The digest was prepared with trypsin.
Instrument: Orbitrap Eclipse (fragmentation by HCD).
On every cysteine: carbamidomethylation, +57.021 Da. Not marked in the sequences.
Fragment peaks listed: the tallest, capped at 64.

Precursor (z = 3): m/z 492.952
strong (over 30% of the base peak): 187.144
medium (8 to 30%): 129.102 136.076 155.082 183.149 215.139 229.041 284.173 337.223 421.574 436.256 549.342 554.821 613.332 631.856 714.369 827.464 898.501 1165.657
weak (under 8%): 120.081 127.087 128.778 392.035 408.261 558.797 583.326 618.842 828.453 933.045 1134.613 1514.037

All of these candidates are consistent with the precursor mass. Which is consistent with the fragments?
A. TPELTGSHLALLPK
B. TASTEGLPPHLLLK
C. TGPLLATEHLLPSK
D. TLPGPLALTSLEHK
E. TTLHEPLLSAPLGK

D (TLPGPLALTSLEHK). How many b and y ions match? 0 for A, 1 for B, 1 for C, 10 for D and 0 for E.

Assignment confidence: confident, 99%
Interpreted peaks: 187.144 a2, 714.369 y6, 631.856 y12(2+), 436.256 int PGPLA, 827.464 y7, 898.501 y8, 215.139 b2, 554.821 y10(2+), 284.173 y2, 129.102 y1-H2O, 549.342 int PGPLAL, 613.332 y5, 155.082 int PG, 421.574 y12(3+), 1165.657 y11, 583.326 y11(2+), 127.087 int PG-CO